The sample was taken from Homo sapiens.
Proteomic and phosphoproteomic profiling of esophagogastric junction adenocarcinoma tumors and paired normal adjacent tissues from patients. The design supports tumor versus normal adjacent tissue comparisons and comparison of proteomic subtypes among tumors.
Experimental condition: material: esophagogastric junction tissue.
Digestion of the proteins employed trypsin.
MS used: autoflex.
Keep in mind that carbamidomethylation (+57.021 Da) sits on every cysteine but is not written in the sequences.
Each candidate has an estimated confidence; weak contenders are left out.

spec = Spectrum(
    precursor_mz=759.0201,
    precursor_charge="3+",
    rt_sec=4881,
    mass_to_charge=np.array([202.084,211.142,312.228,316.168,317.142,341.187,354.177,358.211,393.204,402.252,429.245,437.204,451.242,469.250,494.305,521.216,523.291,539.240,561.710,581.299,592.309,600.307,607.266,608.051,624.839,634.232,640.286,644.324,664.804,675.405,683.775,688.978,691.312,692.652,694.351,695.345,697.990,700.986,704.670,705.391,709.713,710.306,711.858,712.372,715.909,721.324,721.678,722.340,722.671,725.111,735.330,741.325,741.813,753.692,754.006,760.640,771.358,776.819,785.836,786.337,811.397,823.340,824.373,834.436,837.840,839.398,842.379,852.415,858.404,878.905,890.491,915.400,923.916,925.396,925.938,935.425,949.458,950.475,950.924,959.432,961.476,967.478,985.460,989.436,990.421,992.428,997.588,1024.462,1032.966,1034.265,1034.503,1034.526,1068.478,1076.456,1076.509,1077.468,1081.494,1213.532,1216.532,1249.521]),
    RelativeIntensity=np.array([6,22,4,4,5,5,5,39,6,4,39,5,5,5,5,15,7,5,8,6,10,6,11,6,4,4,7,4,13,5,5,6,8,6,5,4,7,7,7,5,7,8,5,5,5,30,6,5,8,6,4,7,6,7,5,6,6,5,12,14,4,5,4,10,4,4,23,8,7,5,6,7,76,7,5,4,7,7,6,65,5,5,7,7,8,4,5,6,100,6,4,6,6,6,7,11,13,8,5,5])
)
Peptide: [+26.0157]-LAFAYLEDLHSEFDEQHGK
Match confidence: likely
Precursor neutral mass: 2274.038 Da
Marked peaks:
b2 211.142
y3 341.187
b3 358.211
b4 429.245
y4-H2O 451.242
y4 469.250
b5 592.309
b10²⁺ 600.307
y10²⁺ 607.266
y17³⁺ 688.978
b6 705.391
y12²⁺ 721.324
y13²⁺ 785.836
y13²⁺ 13C 786.337
b7 834.436
b14²⁺ 839.398
y14²⁺ 842.379
y15-NH3²⁺ 915.400
y15²⁺ 923.916
b8 949.458
y16-NH3²⁺ 950.924
y16²⁺ 959.432
y8 989.436
y17-NH3²⁺ 1024.462
y17²⁺ 1032.966
y18²⁺ 1068.478
y9 1076.456
y10 1213.532